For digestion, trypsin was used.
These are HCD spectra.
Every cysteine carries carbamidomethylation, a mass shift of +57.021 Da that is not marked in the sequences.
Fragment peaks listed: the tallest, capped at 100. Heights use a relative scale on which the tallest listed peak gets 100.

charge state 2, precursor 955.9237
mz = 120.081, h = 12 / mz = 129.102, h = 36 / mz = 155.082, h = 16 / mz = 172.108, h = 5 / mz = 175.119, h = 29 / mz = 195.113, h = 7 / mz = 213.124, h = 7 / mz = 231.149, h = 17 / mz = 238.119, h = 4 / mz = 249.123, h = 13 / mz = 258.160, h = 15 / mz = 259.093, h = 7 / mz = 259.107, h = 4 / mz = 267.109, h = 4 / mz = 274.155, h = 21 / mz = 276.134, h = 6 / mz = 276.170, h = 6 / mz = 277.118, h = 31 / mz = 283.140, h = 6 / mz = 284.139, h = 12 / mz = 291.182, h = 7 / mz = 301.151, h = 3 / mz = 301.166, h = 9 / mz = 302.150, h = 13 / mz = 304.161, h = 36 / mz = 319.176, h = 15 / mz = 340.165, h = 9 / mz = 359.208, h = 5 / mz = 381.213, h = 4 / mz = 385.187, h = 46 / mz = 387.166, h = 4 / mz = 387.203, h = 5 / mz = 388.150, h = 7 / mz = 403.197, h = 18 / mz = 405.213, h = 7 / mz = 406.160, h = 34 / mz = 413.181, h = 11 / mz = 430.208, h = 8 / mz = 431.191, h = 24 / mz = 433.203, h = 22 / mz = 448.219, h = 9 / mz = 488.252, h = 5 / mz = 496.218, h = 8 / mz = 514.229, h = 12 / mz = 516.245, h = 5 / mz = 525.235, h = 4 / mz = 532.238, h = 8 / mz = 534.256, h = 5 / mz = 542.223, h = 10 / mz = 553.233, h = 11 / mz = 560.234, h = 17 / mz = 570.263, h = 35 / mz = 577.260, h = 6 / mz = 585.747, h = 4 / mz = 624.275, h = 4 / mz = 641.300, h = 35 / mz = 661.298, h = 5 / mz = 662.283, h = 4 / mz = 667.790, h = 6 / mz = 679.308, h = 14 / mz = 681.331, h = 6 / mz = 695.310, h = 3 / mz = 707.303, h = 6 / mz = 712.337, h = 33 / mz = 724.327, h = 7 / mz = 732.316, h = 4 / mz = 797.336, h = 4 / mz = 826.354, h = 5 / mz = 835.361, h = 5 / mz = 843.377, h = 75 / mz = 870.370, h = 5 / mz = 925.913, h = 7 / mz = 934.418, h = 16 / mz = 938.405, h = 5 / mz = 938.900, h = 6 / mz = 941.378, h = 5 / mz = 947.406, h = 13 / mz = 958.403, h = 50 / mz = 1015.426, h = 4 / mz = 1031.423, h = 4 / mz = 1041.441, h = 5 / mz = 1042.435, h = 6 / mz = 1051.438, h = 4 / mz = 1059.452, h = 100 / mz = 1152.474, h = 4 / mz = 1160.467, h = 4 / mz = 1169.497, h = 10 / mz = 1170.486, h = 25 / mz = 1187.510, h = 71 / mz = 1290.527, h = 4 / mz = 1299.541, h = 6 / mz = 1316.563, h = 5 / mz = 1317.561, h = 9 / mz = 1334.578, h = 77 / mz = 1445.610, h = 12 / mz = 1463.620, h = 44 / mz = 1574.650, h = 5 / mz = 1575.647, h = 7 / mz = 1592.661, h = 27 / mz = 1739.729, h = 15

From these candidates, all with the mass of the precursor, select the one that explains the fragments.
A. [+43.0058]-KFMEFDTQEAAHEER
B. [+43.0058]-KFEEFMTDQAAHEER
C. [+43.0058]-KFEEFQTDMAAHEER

C, which is [+43.0058]-KFEEFQTDMAAHEER. b and y ions matched in the spectrum: 11 for A, 19 for B and 22 for C.

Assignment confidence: secure
Fragment annotation: y1 +R 175.119, y2 +E 304.161, y3 +E 433.203, y4 +H 570.263, y5 +A 641.300, y6 +A 712.337, y7 +M 843.377, y8 +D 958.403, y9 +T 1059.452, y10 +Q 1187.510, y11 +F 1334.578, y11^2 667.790, y12 +E 1463.620, y12^2 732.316, y13 +E 1592.661, y14 +F 1739.729, y14^2 870.370, b1 +[+43.0058]-K 172.108, b2 +F 319.176, b3 +E 448.219, b4 +E 577.260, b5 +F 724.327, y4-17 553.233, y5-17 624.275, y6-17 695.310, y7-17 826.354, y8-17 941.378, y9-18 1041.441, y10-18 1169.497, y10-17 1170.486, y10-17^2 585.747, y11-18 1316.563, y11-17 1317.561, y12-18 1445.610, y13-18 1574.650, y13-17 1575.647, b2-18 301.166, b2-17 302.150, b3-18 430.208, b3-17 431.191, b4-17 560.234, b5-17 707.303, b6-17 835.361, b8-17 1051.438, b11-18^2 662.283, a2 291.182, parent-17^2 947.406, int FE-28 249.123, int EE 259.093, int FE-18 259.107, int HE 267.109, int FQ 276.134, int FE 277.118, int FEE-18 388.150, int FEE 406.160, F immonium 120.081, y9-18+i 1042.435